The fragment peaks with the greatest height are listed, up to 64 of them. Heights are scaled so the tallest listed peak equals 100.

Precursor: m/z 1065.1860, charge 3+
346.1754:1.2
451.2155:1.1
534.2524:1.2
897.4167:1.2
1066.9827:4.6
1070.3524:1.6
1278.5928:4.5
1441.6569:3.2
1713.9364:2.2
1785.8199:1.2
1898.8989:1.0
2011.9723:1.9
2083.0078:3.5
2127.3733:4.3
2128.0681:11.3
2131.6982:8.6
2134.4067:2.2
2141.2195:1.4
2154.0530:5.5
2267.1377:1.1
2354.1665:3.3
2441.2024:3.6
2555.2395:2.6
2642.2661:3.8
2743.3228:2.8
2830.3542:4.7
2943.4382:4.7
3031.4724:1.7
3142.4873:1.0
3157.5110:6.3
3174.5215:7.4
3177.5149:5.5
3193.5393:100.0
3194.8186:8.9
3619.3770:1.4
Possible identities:
1. YSLSTSNSSIAALLC(+57.02)ALYPHFPAHSTDNR (very high, 99%)
Mods: carbamidomethylation on C15
Monoisotopic mass: 3192.5298 Da
Explained intensity: 69%
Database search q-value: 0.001
Source protein: Anaphase-promoting complex subunit 1 (Anapc1, P53995)
Species: Mus musculus
Precursor neutral mass: 3192.536 Da
Residues the ladder does not order: Y1-S2, C15-L17, P19-F21, P22-R29
Annotation:
3193.54 parent
2154.05 y(19)
2943.44 y(27)
2830.35 y(26)
1278.59 y(11)
2642.27 y(24)
2441.20 y(22)
2083.01 y(18)
2354.17 y(21)
1441.66 y(12)
2743.32 y(25)
2555.24 y(23)
2011.97 y(17)
1785.82 y(15)
897.42 y(8)
346.18 b(3)-H2O
534.25 b(5)-H2O
2267.14 y(20)
451.22 b(4)
1898.90 y(16)

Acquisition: The sample analysed here came from Mus musculus. Conditions of this sample: treatment: proximity-dependent biotinylation of Lima1 interactors; extract: anti-biotin antibody enrichment of biotinylated peptides. The proteins had been digested by trypsin. Instrument | timsTOF Pro. Fragments with a clear isotope pattern were recalculated as singly charged ions.